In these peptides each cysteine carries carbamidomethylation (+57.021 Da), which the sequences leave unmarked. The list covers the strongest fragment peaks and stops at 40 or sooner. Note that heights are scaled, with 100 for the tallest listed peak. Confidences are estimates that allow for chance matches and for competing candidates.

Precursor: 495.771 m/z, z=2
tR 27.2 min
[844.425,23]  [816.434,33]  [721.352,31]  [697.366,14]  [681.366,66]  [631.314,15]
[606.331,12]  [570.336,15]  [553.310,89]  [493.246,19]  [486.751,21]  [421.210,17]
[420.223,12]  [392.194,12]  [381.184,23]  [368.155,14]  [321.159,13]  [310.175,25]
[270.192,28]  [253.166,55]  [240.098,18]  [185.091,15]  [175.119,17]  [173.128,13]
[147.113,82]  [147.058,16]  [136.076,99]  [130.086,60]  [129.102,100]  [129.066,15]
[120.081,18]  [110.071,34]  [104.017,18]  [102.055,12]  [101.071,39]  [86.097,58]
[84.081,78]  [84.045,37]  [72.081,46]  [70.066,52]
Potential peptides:
#1 IRPADQYK: 0.98
Calculated monoisotopic mass: 989.5294 Da
Explained intensity: 72%
Bond coverage: 4 of 7
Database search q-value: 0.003
Source protein: Unconventional myosin-VI (Myo6, Q64331)
Location: 1153-1160
Organism: Mus musculus
Labelled peaks:
[844.425,23](b7)  [816.434,33](a7)  [721.352,31](y6)  [697.366,14](?)  [681.366,66](b6)  [631.314,15](?)
[606.331,12](?)  [570.336,15](?)  [553.310,89](b5)  [493.246,19](?)  [486.751,21](?)  [421.210,17](y3-NH3)
[420.223,12](y3-H2O)  [392.194,12](?)  [381.184,23](?)  [368.155,14](?)  [321.159,13](?)  [310.175,25](y2)
[270.192,28](b2)  [253.166,55](b2-NH3)  [240.098,18](?)  [185.091,15](?)  [175.119,17](?)  [173.128,13](?)
[147.113,82](y1)  [147.058,16](?)  [136.076,99](immonium Y)  [130.086,60](y1-NH3)  [129.102,100](y1-H2O)  [129.066,15](?)
[120.081,18](?)  [110.071,34](?)  [104.017,18](?)  [102.055,12](?)  [101.071,39](immonium Q)  [86.097,58](immonium L/I)
[84.081,78](immonium K-NH3)  [84.045,37](immonium Q-NH3)  [72.081,46](?)  [70.066,52](immonium P)

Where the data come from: organism=Mus musculus. Sample conditions: strain: Pkd1 flox/flox; Pax8rtTA; TetOCre; material: primary kidney cell culture; extract: anti-Anks3 immunoprecipitate, 75 kDa gel band. The proteins underwent trypsin digestion. Which instrument? Q Exactive Plus.